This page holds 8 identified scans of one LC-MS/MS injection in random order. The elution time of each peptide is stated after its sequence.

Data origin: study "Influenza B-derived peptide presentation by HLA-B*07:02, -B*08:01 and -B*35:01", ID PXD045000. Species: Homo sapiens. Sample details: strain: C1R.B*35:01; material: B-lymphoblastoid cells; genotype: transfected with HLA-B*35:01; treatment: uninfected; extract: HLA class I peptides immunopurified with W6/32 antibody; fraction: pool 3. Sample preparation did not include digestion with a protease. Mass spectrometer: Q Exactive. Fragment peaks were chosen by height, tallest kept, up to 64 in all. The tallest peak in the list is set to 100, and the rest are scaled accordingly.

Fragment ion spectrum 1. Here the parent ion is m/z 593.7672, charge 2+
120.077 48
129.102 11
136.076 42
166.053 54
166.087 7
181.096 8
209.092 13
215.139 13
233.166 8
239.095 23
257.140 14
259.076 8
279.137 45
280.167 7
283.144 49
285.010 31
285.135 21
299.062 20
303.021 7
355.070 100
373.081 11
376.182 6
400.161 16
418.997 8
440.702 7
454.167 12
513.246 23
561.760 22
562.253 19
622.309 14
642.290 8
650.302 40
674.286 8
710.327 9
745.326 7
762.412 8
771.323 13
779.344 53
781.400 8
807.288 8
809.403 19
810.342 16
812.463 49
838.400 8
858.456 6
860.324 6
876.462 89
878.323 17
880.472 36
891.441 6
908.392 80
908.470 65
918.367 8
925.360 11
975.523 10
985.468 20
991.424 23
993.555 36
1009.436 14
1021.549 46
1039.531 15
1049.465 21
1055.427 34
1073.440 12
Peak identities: 215.14 [y2-CH4SO], 257.14 [a2], 279.14 [y2], 285.14 [b2], 400.16 [b3], 513.25 [b4], 561.76 [precursor-CH4SO++], 622.31 [a5], 650.30 [b5], 674.29 [y5], 779.34 [b6], 838.40 [y7-CH4SO], 908.39 [b7], 985.47 [y8-CH4SO], 991.42 [b8-CH4SO], 1049.47 [y8], 1055.43 [b8]
ID: HFDLHEEM[Oxidation]L (99%)
Likely also present: FYNERVVIM[Oxidation] (2+), giving 166.05 [y1], 710.33 [b5], 876.46 [y7], 1021.55 [b8], 1039.53 [y8]
RT (min): 41.9

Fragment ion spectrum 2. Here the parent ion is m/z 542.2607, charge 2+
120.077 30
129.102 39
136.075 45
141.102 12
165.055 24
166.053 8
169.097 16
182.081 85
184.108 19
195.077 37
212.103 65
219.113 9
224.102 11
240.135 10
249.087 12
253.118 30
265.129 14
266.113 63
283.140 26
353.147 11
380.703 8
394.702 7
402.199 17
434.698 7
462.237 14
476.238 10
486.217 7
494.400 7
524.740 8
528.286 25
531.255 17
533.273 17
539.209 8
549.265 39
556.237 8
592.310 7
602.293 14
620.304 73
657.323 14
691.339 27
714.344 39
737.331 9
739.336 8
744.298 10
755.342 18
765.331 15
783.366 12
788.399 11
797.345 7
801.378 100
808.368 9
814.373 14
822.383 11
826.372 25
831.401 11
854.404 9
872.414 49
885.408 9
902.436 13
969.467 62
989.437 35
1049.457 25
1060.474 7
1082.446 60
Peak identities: 136.08 [immonium Y], 141.10 [internal PA-CO], 169.10 [internal PA], 182.08 [y1], 184.11 [a2], 195.08 [b2-NH3], 212.10 [b2], 219.11 [internal FA], 253.12 [y2], 265.13 [b3-H2O], 266.11 [b3-NH3], 283.14 [b3], 353.15 [b4-NH3], 402.20 [internal SGEK], 462.24 [internal GEKF], 528.29 [y4], 539.21 [b6-NH3], 556.24 [b6], 657.32 [y5], 714.34 [y6], 783.37 [y7-H2O], 801.38 [y7], 814.37 [b8-NH3], 831.40 [b8], 854.40 [y8-H2O], 872.41 [y8], 885.41 [b9-NH3], 902.44 [b9], 969.47 [y9]
ID: NPASGEKFAY (99%)
RT (min): 32.7

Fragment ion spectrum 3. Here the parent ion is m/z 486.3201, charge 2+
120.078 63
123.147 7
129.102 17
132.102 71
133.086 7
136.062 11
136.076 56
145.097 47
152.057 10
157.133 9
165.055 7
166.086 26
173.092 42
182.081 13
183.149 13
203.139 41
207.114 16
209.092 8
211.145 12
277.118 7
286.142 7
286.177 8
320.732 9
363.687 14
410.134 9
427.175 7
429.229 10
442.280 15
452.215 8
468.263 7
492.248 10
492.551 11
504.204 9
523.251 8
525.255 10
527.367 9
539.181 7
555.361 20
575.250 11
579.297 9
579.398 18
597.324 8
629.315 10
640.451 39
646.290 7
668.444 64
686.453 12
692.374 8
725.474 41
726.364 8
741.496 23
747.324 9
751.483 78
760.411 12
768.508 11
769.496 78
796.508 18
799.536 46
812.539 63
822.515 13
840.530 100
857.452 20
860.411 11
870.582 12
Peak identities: 132.10 [y1], 145.10 [a2], 173.09 [b2], 203.14 [y2], 286.18 [b3], 442.28 [b4], 527.37 [a5], 555.36 [b5], 640.45 [a6], 668.44 [b6], 686.45 [y6], 741.50 [a7], 751.48 [b7-H2O], 769.50 [b7], 799.54 [y7], 812.54 [a8], 822.52 [b8-H2O], 840.53 [b8], 870.58 [y8]
ID: TALRLITAL (99%)
RT (min): 59.3

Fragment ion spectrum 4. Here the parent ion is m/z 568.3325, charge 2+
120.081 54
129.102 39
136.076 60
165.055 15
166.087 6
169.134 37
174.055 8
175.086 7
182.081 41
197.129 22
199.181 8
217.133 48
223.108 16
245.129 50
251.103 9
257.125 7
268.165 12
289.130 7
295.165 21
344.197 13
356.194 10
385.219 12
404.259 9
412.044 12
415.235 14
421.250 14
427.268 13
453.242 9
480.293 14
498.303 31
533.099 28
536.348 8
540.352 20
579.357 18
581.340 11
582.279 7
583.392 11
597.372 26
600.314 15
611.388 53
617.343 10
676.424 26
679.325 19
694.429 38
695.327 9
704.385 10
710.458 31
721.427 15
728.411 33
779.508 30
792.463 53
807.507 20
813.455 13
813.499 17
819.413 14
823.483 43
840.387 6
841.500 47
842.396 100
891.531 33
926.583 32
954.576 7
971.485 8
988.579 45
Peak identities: 120.08 [immonium F], 136.08 [immonium Y], 169.13 [internal PV-CO], 182.08 [y1], 197.13 [internal PV], 217.13 [a2], 245.13 [b2], 257.13 [internal AGQ], 268.17 [internal PVA], 295.17 [y2], 344.20 [b3], 356.19 [b7-NH3++], 385.22 [internal AGQK], 415.24 [b4], 421.25 [b8++], 427.27 [internal GQKL], 536.35 [y4], 581.34 [internal PVAGQK], 600.31 [b6], 721.43 [y6], 728.41 [b7], 792.46 [y7], 813.50 [a8], 823.48 [b8-H2O], 841.50 [b8], 891.53 [y8], 926.58 [a9], 954.58 [b9], 988.58 [y9]
ID: FPVAGQKLIY (99%)
RT (min): 50.4

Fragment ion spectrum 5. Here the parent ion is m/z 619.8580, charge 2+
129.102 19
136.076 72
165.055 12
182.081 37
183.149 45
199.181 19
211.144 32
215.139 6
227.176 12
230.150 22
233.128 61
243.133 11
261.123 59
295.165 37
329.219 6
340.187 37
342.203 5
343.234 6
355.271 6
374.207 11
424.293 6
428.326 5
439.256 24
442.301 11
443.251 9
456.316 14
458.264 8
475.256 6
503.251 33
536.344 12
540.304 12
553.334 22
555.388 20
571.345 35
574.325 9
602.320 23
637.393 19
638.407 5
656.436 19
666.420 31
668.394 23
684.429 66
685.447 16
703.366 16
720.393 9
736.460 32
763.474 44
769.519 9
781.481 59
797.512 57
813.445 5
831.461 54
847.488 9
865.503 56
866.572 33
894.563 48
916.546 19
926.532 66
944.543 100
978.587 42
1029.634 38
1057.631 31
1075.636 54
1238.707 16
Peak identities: 136.08 [immonium Y], 182.08 [y1], 183.15 [internal PL-CO], 199.18 [internal LI-CO], 211.14 [internal PL], 215.14 [internal LE-CO], 227.18 [internal LI], 230.15 [internal TK], 233.13 [a2], 243.13 [internal LE], 261.12 [b2], 295.17 [y2], 329.22 [internal VTK], 340.19 [internal PLE], 342.20 [internal LEV], 343.23 [internal TKL], 355.27 [internal KLI], 374.21 [b3], 439.26 [internal PLEV], 442.30 [internal VTKL], 443.25 [internal LEVT], 456.32 [internal TKLI], 458.26 [internal EVTK], 475.26 [a4], 503.25 [b4], 536.34 [y4], 540.30 [internal PLEVT], 574.33 [a5], 602.32 [b5], 637.39 [y5], 668.39 [internal PLEVTK], 703.37 [b6], 736.46 [y6], 813.45 [b7-H2O], 831.46 [b7], 847.49 [y7-H2O], 865.50 [y7], 916.55 [a8], 926.53 [b8-H2O], 944.54 [b8], 978.59 [y8], 1029.63 [a9], 1057.63 [b9], 1075.64 [y9], 1238.71 [precursor]
ID: YPLEVTKLIY (99%)
RT (min): 63.5

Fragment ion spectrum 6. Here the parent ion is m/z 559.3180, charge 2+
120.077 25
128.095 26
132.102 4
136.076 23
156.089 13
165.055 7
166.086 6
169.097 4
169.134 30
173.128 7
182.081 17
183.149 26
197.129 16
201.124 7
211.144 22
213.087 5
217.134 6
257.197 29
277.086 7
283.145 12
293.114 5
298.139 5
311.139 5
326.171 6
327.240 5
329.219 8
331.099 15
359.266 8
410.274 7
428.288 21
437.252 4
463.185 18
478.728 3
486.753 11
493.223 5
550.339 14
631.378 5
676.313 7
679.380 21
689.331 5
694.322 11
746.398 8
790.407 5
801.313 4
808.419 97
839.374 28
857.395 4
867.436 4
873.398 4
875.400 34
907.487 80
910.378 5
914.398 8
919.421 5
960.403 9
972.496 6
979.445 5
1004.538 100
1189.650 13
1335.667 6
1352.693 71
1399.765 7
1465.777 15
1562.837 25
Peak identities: 136.08 [immonium Y], 182.08 [y1], 183.15 [a2], 211.14 [b2], 326.17 [internal PVE], 437.25 [y3], 550.34 [y4], 679.38 [y5], 790.41 [y6-H2O], 808.42 [y6], 907.49 [y7], 1004.54 [y8]
ID: LPVEELRVY (99%)
RT (min): 52.2

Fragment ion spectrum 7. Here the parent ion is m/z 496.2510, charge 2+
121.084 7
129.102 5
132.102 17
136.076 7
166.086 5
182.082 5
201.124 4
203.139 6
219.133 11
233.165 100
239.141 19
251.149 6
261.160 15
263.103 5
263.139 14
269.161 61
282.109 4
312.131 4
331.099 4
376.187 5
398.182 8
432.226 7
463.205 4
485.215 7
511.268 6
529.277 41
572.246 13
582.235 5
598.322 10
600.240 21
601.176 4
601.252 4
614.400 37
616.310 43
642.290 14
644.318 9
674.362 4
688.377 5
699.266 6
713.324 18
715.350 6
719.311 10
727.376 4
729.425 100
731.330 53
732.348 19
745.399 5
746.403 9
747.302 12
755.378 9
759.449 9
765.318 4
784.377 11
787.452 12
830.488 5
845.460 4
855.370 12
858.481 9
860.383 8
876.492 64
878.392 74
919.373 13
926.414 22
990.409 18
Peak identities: 132.10 [y1], 136.08 [immonium Y], 233.17 [a2], 251.15 [y2-H2O], 261.16 [b2], 263.10 [internal FD], 269.16 [y2], 376.19 [b3], 398.18 [internal PYH], 432.23 [y3], 485.22 [internal SPYH], 511.27 [y4-H2O], 529.28 [y4], 616.31 [y5], 713.32 [y6-H2O], 731.33 [y6]
ID: IFDSPYHL (99%)
RT (min): 54.5

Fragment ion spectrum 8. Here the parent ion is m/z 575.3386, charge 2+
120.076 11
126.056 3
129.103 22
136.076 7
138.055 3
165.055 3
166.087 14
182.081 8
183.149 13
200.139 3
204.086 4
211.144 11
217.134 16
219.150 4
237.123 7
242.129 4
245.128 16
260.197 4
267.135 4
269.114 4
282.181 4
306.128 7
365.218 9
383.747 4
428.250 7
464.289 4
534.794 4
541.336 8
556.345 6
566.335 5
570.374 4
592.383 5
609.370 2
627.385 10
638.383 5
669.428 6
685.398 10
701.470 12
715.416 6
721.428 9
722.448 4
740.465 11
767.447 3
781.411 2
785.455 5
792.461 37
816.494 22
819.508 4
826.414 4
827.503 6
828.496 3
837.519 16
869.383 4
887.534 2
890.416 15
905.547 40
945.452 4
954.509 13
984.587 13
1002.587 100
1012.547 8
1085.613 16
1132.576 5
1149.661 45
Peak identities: 166.09 [y1], 183.15 [internal PL-CO], 200.14 [internal KA], 211.14 [internal PL], 217.13 [a2], 237.12 [y2], 245.13 [b2], 282.18 [internal PLA], 365.22 [y3], 428.25 [internal AEKV], 464.29 [y4], 566.34 [precursor-H2O++], 592.38 [y5], 638.38 [internal PLAEKV], 721.43 [y6], 767.45 [b7-H2O], 785.46 [b7], 792.46 [y7], 887.53 [y8-H2O], 905.55 [y8], 984.59 [b9], 1149.66 [precursor]
ID: FPLAEKVKAF (99%)
RT (min): 46.7